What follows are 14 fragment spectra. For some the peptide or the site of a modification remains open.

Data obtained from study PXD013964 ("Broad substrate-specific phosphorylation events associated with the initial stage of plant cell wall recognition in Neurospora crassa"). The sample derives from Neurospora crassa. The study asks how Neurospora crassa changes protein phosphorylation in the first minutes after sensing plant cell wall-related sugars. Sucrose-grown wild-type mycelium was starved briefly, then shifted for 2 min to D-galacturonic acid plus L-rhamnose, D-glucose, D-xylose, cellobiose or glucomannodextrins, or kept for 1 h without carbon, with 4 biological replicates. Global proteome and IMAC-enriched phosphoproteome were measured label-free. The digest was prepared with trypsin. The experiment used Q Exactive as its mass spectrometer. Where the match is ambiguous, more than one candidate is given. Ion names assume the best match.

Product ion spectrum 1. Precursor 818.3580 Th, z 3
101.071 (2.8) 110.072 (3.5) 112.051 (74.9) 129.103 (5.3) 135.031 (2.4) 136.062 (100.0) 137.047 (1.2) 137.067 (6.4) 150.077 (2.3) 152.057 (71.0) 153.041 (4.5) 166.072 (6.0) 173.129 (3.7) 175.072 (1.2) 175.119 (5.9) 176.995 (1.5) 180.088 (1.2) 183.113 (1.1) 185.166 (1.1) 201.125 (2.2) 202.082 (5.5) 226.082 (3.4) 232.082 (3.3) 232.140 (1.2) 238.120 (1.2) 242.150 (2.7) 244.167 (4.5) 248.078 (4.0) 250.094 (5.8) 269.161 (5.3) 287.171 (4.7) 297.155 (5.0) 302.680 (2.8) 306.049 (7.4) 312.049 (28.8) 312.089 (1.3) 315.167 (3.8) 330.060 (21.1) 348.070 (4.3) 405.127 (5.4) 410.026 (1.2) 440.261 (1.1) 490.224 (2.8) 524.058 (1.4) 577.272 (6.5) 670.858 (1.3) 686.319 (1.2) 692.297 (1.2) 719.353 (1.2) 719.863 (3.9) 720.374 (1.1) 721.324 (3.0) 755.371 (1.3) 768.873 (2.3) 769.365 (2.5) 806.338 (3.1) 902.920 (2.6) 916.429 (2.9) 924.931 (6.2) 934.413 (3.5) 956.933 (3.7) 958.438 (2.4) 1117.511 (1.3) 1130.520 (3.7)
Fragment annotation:
101.07,immonium Q
175.12,y(1)
202.08,b(3)
287.17,a(4)
297.16,b(4)-H2O
315.17,b(4)
577.27,y(5)
692.30,y(6)
806.34,y(7)
956.93,y(17)-H3PO4²⁺
958.44,b(9)
1130.52,y(10)
Shortlist:
#1 GGSLQPM(ox)DRPTS(ph)PVQNDSSNNR (prob. 0.80)
#2 GGSLQPM(ox)DRPT(ph)SPVQNDSSNNR (prob. 0.10)
The doubt is over which residue is modified.

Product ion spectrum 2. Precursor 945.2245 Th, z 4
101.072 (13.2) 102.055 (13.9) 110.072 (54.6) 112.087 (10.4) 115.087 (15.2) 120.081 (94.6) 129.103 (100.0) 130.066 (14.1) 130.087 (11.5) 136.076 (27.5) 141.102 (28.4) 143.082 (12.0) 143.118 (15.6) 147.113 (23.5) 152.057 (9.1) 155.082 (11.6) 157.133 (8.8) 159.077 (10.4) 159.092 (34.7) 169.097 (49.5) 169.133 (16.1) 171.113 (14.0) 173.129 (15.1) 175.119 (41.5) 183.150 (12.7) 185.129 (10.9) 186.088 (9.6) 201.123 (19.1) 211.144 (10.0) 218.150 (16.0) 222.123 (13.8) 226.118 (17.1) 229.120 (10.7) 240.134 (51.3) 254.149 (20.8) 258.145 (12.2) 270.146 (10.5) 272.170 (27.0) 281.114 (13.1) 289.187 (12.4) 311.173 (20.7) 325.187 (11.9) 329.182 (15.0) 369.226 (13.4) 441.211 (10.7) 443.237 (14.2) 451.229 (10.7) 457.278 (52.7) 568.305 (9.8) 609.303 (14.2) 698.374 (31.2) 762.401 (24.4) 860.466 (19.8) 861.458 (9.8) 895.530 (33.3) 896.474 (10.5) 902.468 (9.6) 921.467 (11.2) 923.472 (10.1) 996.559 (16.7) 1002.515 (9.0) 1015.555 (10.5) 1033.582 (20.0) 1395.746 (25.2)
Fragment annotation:
101.07,immonium Q
102.06,a(1)
110.07,immonium H
129.10,y(1)-H2O
130.09,y(1)-NH3
147.11,y(1)
159.09,immonium W
201.12,y(2)-NH3
218.15,y(2)
226.12,GAP internal
240.13,b(2)-H2O
254.15,PVG internal
258.15,b(2)
270.15,PAT internal
289.19,y(3)
311.17,b(3)-H2O
325.19,PVGA internal
329.18,b(3)
443.24,WKQ internal
457.28,y(5)
568.31,y(6)-NH3
698.37,y(14)²⁺
762.40,y(16)²⁺
860.47,y(18)²⁺
996.56,y(9)
1002.52,y(22)-H3PO4²⁺
1033.58,b(11)
1395.75,y(14)
Shortlist:
#1 EKAAAAAHIGLPATSTWGTGS(ph)PVGAPASGSPWKQPAAAK (prob. 0.80)
#2 EKAAAAAHIGLPATSTWGT(ph)GSPVGAPASGSPWKQPAAAK (prob. 0.05)
#3 anything else (prob. 0.15)
The doubt is over which residue is modified.

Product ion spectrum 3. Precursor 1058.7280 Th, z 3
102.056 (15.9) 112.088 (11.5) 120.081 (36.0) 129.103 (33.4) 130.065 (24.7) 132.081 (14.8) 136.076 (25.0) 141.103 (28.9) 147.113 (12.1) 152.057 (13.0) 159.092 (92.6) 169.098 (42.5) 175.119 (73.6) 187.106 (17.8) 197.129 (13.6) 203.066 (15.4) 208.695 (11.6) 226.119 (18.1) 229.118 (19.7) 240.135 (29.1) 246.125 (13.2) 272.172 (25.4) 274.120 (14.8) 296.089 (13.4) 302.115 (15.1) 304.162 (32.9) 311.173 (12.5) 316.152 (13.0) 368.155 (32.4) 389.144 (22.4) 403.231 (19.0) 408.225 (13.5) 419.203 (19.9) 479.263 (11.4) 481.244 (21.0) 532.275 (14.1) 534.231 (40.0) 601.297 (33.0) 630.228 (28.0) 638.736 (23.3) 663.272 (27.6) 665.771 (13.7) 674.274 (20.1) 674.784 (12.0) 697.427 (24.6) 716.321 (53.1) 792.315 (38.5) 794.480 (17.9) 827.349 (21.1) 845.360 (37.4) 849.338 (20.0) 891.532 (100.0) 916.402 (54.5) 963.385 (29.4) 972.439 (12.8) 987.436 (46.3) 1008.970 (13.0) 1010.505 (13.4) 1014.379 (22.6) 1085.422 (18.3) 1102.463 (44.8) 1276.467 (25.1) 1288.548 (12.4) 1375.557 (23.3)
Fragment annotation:
102.06,immonium E
112.09,immonium R-NH3
120.08,immonium F
159.09,immonium W
175.12,y(1)
203.07,DS internal
229.12,LD internal
246.13,SW-CO internal
274.12,SW internal
302.12,WD internal
304.16,y(2)
316.15,LDS internal
389.14,DSW internal
403.23,y(3)
419.20,b(3)
532.28,y(4)
534.23,b(4)
601.30,y(5)-H3PO4
638.74,b(11)-H3PO4²⁺
663.27,b(5)
716.32,y(6)-H3PO4
792.32,b(6)
845.36,y(7)-H3PO4
849.34,b(7)
916.40,y(8)-H3PO4
963.39,b(8)
987.44,y(9)-H3PO4
1014.38,y(8)
1085.42,y(9)
1102.46,y(10)-H3PO4
1276.47,b(11)-H3PO4
1288.55,y(11)-H3PO4
1375.56,b(12)-H3PO4
Shortlist:
#1 RFDDEEGNES(ph)DVLDSWDAAEDS(ph)EVER (prob. 0.99)
Precursor error: -1.2 ppm
Explained intensity: 59%
Cleavages seen: 12 of 25

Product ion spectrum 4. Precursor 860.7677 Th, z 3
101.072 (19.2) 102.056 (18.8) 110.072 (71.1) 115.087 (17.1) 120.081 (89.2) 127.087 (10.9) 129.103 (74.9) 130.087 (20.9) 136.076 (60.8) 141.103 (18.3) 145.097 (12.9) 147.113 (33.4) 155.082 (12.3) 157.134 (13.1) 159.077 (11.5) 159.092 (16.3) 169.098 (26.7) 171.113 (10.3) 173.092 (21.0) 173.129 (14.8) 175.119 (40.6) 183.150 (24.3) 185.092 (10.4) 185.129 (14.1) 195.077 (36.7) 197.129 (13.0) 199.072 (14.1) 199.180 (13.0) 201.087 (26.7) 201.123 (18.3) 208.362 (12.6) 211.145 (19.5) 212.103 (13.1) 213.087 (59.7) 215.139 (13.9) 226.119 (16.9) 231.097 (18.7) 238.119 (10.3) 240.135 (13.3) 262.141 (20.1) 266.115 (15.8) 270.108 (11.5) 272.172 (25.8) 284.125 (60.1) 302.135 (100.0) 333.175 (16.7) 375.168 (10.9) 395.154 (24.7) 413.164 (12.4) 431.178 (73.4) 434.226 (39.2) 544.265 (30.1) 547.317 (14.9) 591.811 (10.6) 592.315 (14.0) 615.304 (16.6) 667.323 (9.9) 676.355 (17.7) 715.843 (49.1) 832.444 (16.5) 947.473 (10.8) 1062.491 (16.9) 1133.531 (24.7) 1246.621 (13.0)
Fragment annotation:
102.06,a(1)
129.10,y(1)-H2O
130.09,y(1)-NH3
136.08,immonium Y
145.10,TA-CO internal
147.11,y(1)
155.08,TA-H2O internal
157.13,LA-CO internal
173.09,TA internal
185.13,LA internal
197.13,IT-H2O internal
201.09,AE internal
213.09,b(2)-H2O
215.14,IT internal
231.10,b(2)
262.14,y(2)
284.13,b(3)-H2O
302.14,b(3)
333.18,y(3)
413.16,b(4)-H2O
431.18,b(4)
434.23,y(4)
544.27,b(5)
547.32,y(5)
615.30,b(6)
676.36,y(6)
832.44,y(8)
947.47,y(9)
1062.49,y(10)
1133.53,y(11)
1246.62,y(12)
Shortlist:
#1 (ac)-STAELATSYAALILADDGVEITADK (prob. 0.99)
Precursor error: -1.6 ppm
Explained intensity: 55%
Cleavages seen: 16 of 24

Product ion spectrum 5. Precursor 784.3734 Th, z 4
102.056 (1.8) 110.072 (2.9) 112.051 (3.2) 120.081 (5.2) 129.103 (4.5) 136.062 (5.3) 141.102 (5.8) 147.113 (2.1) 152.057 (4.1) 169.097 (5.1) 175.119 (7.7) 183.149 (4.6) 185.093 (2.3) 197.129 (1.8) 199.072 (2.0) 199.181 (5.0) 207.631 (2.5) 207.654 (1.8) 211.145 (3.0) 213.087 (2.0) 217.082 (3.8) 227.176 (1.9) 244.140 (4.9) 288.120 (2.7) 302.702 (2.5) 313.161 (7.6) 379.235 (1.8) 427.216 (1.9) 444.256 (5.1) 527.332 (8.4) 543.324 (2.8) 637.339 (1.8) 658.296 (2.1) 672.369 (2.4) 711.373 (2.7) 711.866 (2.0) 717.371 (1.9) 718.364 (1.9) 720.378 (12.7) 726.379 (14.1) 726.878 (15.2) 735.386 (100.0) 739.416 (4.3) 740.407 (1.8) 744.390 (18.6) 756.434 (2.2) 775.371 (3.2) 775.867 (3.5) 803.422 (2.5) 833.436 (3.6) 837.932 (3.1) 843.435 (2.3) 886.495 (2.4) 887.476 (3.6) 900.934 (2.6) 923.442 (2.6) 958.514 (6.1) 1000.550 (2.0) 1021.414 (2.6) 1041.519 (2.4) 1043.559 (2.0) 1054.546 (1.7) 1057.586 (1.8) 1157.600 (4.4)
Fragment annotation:
102.06,immonium E
110.07,immonium H
175.12,y(1)
444.26,y(4)
543.32,y(5)
658.30,b(6)
672.37,y(6)
711.37,y(13)²⁺
803.42,y(15)²⁺
837.93,y(16)-H3PO4²⁺
886.50,y(8)
1000.55,y(9)
1021.41,b(9)-H2O
Shortlist:
#1 GNSRQDS(ph)LTIPLS(ph)PSVANHNTIEVPATR (prob. 0.65)
#2 GNSRQDSLT(ph)IPLS(ph)PSVANHNTIEVPATR (prob. 0.15)
#3 GNS(ph)RQDSLTIPLS(ph)PSVANHNTIEVPATR (prob. 0.05)
#4 anything else (prob. 0.15)
The doubt is over which residue is modified.

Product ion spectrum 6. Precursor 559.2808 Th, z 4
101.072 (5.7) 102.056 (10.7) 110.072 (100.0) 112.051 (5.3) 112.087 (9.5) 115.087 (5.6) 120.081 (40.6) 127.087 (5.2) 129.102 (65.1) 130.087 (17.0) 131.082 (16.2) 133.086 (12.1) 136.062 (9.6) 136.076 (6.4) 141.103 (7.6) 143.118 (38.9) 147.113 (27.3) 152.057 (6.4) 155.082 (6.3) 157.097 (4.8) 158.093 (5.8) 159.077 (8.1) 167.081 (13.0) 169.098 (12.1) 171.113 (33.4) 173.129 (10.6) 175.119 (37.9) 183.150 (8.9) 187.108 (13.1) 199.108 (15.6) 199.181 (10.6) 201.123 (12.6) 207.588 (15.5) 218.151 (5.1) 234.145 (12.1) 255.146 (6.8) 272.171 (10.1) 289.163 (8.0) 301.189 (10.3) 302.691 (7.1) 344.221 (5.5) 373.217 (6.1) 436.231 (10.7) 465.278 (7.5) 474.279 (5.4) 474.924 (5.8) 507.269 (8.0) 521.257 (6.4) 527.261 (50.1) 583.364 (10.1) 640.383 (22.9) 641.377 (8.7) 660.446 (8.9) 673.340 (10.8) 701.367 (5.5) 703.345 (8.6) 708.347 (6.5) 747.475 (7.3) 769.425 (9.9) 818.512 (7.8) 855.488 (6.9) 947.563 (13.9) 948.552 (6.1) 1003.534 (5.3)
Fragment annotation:
102.06,immonium E
110.07,immonium H
112.09,immonium R-NH3
158.09,y(1)-NH3
171.11,a(2)
175.12,y(1)
199.11,b(2)
255.15,y(2)-NH3
272.17,y(2)
373.22,y(3)
583.36,y(5)
640.38,y(6)
701.37,y(13)²⁺
769.43,y(7)
Shortlist:
#1 TPS(ph)PTGIVHAVSTHEGPITPR (prob. 0.70)
#2 TPSPT(ph)GIVHAVSTHEGPITPR (prob. 0.10)
#3 anything else (prob. 0.20)
The doubt is over which residue is modified.

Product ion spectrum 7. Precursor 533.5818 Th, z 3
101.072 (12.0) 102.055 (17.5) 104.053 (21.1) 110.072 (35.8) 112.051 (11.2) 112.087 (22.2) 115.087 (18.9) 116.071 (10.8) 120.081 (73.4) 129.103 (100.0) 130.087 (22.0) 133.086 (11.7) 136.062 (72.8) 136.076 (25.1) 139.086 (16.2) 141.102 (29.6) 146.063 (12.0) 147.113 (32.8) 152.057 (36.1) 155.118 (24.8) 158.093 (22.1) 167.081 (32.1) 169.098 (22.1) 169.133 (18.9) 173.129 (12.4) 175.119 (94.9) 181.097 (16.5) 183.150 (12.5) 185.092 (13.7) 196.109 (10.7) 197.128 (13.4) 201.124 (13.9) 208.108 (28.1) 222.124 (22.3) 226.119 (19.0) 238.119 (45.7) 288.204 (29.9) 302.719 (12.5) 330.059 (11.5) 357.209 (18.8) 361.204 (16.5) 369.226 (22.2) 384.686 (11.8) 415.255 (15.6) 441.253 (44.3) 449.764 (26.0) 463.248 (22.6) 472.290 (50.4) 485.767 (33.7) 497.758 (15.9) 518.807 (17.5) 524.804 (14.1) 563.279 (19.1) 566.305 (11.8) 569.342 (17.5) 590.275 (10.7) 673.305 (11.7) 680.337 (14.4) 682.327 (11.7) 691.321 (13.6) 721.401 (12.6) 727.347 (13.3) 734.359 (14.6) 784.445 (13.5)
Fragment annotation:
112.09,immonium R-NH3
120.08,immonium F
158.09,y(1)-NH3
175.12,y(1)
288.20,y(2)
472.29,y(4)
569.34,y(5)
590.28,b(6)
673.31,b(7)-H2O
691.32,b(7)
Shortlist:
#1 FRDGGGTATS(ph)PPSIR (prob. 0.65)
#2 FRDGGGTAT(ph)SPPSIR (prob. 0.20)
The doubt is over which residue is modified.

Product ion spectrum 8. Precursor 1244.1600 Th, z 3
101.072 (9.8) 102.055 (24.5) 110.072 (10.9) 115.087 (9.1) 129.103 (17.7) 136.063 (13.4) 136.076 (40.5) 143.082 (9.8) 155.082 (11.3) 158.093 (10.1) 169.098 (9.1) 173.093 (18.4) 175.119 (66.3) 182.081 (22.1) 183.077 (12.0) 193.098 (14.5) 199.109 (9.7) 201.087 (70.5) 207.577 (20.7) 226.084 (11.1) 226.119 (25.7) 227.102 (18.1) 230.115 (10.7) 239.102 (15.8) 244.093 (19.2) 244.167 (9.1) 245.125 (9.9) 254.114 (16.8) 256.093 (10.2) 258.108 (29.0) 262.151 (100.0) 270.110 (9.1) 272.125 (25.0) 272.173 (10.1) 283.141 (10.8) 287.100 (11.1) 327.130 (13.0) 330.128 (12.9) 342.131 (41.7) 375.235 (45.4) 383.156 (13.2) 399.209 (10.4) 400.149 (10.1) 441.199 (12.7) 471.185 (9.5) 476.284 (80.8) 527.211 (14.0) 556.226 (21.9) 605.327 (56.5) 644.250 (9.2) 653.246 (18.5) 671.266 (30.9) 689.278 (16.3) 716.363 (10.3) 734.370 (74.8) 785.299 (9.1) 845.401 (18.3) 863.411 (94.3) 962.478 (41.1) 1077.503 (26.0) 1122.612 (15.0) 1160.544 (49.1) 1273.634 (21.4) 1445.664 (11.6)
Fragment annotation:
102.06,a(1)
115.09,AA-CO internal
143.08,AA internal
158.09,y(1)-NH3
173.09,a(2)
175.12,y(1)
183.08,b(2)-H2O
199.11,PE-CO internal
201.09,b(2)
226.08,NE-H2O internal
227.10,PE internal
244.09,NE internal
245.13,y(2)-NH3
254.11,b(3)-H2O
258.11,AEG internal
262.15,y(2)
272.13,b(3)
287.10,NGD internal
330.13,DVD internal
342.13,PED internal
375.24,y(3)
383.16,b(4)-H2O
441.20,PEDV internal
476.28,y(4)
527.21,b(6)-H2O
556.23,PEDVD internal
605.33,y(5)
671.27,b(8)-H2O
689.28,b(8)
716.36,y(6)-H2O
734.37,y(6)
845.40,y(7)-H2O
863.41,y(7)
962.48,y(8)
1077.50,y(9)
1160.54,y(10)-H3PO4
1273.63,y(11)-H3PO4
1445.66,y(13)-H3PO4
Shortlist:
#1 EAAEGSGSPEDVDNDNENENNGDIT(ph)DVEEETLSR (prob. 0.90)
Precursor error: +0.6 ppm
Explained intensity: 76%
Cleavages seen: 12 of 33

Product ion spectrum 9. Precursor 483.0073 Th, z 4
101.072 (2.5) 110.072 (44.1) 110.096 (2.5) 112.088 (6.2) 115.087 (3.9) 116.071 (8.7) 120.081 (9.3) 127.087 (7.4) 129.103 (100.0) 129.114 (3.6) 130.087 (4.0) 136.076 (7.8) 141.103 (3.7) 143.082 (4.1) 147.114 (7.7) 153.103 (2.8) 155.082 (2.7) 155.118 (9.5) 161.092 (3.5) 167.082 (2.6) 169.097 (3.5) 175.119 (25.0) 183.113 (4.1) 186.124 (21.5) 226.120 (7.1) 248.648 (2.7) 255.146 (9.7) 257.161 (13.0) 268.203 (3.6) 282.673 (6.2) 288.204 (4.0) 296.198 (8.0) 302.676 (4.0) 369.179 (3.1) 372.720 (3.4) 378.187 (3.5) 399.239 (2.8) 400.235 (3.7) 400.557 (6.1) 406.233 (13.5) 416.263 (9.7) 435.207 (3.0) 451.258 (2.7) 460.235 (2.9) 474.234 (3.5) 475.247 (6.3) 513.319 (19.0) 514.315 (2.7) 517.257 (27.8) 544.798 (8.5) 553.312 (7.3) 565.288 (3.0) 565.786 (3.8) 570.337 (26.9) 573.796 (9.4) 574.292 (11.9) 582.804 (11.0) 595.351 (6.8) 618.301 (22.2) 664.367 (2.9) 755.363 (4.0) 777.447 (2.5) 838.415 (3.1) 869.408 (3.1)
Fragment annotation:
101.07,immonium Q
112.09,immonium R-NH3
127.09,b(3)-H2O²⁺
129.11,immonium R
175.12,y(1)
183.11,b(2)-NH3
248.65,y(4)-NH3²⁺
257.16,y(4)²⁺
288.20,y(2)
399.24,y(3)-NH3
416.26,y(3)
475.25,b(9)-NH3²⁺
513.32,y(4)
553.31,y(5)-NH3
570.34,y(5)
Shortlist:
#1 KAARPAQENIS(ph)LGPQIR (prob. 0.90)
Precursor error: +0.4 ppm
Explained intensity: 24%
Cleavages seen: 5 of 16

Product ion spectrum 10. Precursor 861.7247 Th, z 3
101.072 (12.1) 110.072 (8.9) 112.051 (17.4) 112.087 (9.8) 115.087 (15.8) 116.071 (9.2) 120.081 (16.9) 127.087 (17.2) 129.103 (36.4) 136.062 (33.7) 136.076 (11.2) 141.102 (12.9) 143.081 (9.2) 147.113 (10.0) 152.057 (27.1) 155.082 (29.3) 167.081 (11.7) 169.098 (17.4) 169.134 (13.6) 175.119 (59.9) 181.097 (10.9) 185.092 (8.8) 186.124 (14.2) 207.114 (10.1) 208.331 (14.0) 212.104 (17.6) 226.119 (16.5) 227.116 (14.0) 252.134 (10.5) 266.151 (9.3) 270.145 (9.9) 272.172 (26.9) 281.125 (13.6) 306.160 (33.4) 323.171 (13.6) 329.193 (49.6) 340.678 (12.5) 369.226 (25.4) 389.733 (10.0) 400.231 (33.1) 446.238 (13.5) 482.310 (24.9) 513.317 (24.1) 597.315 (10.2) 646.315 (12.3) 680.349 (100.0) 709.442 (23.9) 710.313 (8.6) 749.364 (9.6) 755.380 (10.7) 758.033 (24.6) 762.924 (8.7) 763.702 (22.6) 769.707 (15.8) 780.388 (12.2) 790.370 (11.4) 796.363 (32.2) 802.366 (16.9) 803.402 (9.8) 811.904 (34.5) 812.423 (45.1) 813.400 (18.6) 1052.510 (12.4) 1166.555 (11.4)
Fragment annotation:
110.07,immonium H
112.09,immonium R-NH3
175.12,y(1)
212.10,GPG internal
226.12,AGP internal
252.13,PGP internal
270.15,b(3)-H3PO4
323.17,PGPA internal
340.68,y(6)²⁺
446.24,y(4)
680.35,y(6)
780.39,y(16)²⁺
1052.51,y(10)
1166.56,y(11)
Shortlist:
#1 S(ph)SLASNNAAAGPGPAANGSLDPHAAER (prob. 0.35)
#2 SSLAS(ph)NNAAAGPGPAANGSLDPHAAER (prob. 0.25)
#3 SS(ph)LASNNAAAGPGPAANGSLDPHAAER (prob. 0.25)
The doubt is over which residue is modified.

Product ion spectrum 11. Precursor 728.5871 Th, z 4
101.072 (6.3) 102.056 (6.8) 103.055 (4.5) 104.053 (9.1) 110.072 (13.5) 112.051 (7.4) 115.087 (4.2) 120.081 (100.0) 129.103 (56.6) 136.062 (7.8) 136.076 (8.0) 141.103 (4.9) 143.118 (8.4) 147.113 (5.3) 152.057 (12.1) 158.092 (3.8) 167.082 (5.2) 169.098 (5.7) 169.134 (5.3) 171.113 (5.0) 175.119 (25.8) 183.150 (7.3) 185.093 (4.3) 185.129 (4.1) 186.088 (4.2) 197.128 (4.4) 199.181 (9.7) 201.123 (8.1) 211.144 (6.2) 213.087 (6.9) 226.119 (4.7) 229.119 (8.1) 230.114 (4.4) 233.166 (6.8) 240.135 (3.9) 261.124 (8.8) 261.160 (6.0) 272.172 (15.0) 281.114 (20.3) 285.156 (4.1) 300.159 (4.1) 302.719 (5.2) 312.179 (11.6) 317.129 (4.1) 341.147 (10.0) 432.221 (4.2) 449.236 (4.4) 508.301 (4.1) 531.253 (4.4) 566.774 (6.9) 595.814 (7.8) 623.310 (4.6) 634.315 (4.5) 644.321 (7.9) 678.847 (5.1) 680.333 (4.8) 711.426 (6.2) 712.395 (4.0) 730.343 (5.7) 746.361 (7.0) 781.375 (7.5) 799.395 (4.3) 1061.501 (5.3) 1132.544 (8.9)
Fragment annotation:
101.07,immonium Q
104.05,immonium M
110.07,immonium H
158.09,y(1)-NH3
175.12,y(1)
285.16,b(3)-H2O
312.18,y(2)
317.13,NAM internal
341.15,PDQ internal
449.24,y(3)
531.25,y(9)²⁺
566.77,y(10)²⁺
623.31,y(11)²⁺
634.32,y(5)
680.33,y(12)-NH3²⁺
781.38,y(14)²⁺
799.40,b(8)-H3PO4
1061.50,y(9)
1132.54,y(10)
Shortlist:
#1 SSKIADNT(ph)PDQLNAMIAANNQNAHHR (prob. 0.50)
#2 S(ph)SKIADNTPDQLNAMIAANNQNAHHR (prob. 0.25)
#3 SS(ph)KIADNTPDQLNAMIAANNQNAHHR (prob. 0.15)
The doubt is over which residue is modified.

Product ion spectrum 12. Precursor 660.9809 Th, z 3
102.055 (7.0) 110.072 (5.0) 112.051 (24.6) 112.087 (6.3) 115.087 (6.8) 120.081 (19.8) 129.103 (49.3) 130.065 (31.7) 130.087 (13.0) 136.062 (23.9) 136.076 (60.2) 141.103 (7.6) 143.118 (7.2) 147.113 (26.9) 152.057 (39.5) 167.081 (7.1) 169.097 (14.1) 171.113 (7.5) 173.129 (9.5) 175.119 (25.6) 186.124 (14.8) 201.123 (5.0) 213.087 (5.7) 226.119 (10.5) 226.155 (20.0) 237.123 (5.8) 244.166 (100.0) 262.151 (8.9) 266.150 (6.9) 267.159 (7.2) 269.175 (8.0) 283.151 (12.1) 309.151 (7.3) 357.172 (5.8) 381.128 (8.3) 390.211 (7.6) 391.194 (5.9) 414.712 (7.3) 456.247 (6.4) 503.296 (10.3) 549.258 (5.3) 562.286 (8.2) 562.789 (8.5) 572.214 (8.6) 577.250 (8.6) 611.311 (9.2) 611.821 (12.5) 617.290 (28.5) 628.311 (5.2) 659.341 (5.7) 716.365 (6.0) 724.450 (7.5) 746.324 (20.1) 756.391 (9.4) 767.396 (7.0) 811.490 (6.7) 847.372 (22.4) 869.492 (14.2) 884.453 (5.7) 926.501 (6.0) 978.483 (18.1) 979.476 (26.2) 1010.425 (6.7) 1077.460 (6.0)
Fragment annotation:
112.09,immonium R-NH3
129.10,y(1)-H2O
130.09,y(1)-NH3
147.11,y(1)
283.15,b(3)-H3PO4
381.13,b(3)
549.26,a(5)
577.25,b(5)
724.45,y(6)
811.49,y(7)
926.50,y(8)
Shortlist:
#1 GRS(ph)PVIS(ph)PTDSPRPLNK (prob. 0.80)
#2 GRS(ph)PVISPT(ph)DSPRPLNK (prob. 0.10)
The doubt is over which residue is modified.

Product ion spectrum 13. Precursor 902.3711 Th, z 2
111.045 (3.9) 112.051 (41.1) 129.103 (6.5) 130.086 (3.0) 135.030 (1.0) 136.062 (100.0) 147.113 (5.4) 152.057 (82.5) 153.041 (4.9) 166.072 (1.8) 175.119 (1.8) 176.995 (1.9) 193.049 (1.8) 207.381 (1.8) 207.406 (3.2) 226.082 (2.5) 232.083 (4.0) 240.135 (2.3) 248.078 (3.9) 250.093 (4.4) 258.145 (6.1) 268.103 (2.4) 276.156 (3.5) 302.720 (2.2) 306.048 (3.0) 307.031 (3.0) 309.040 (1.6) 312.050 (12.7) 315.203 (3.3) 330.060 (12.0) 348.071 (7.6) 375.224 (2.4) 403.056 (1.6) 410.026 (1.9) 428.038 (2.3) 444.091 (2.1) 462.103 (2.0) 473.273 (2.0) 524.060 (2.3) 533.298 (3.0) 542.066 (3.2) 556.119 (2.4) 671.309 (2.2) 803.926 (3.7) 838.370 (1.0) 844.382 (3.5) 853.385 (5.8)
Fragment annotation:
129.10,y(1)-H2O
130.09,y(1)-NH3
147.11,y(1)
258.15,y(2)-H2O
276.16,y(2)
375.22,y(3)
533.30,y(5)
671.31,b(7)-H3PO4
853.39,precursor-H3PO4²⁺
Shortlist:
#1 ASSRAT(ph)DASNDDSAVEK (prob. 0.30)
#2 ASS(ph)RATDASNDDSAVEK (prob. 0.20)
#3 AS(ph)SRATDASNDDSAVEK (prob. 0.20)
#4 ASSRATDAS(ph)NDDSAVEK (prob. 0.20)
The doubt is over which residue is modified.

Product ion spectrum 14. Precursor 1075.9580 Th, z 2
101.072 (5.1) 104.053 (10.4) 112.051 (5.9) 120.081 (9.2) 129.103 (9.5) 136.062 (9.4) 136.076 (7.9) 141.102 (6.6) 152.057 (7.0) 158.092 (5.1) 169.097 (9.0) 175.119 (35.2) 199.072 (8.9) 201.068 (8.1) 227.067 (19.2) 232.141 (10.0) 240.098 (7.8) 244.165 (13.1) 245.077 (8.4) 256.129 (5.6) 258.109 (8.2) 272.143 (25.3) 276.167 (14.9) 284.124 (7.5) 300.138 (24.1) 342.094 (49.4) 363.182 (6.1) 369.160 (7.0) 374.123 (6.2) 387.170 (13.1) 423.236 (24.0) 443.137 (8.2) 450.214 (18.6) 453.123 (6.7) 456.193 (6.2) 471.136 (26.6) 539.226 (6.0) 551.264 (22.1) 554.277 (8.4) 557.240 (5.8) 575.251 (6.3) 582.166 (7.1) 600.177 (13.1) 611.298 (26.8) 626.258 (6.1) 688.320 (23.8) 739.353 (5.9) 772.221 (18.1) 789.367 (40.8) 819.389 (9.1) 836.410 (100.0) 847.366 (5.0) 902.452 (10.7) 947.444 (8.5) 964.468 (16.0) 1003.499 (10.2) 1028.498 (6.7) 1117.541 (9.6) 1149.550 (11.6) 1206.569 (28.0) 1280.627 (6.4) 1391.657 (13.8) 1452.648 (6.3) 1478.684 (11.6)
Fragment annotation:
101.07,immonium Q
104.05,immonium M
120.08,immonium F
158.09,y(1)-NH3
175.12,y(1)
201.07,b(2)-H3PO4
276.17,y(2)
300.14,b(3)-H3PO4
387.17,b(4)-H3PO4
423.24,y(3)
554.28,y(4)
575.25,b(6)-H3PO4
611.30,y(5)
739.35,y(6)
819.39,y(7)-NH3
836.41,y(7)
847.37,b(9)-H3PO4
947.44,y(8)-NH3
964.47,y(8)
1149.55,y(10)
1206.57,y(11)
1391.66,y(13)
1478.68,y(14)
Shortlist:
#1 MS(ph)VSSTSGQGGQQPQGMFTR (prob. 0.35)
#2 MSVS(ph)STSGQGGQQPQGMFTR (prob. 0.30)
#3 MSVSS(ph)TSGQGGQQPQGMFTR (prob. 0.20)
#4 MSVSST(ph)SGQGGQQPQGMFTR (prob. 0.10)
The doubt is over which residue is modified.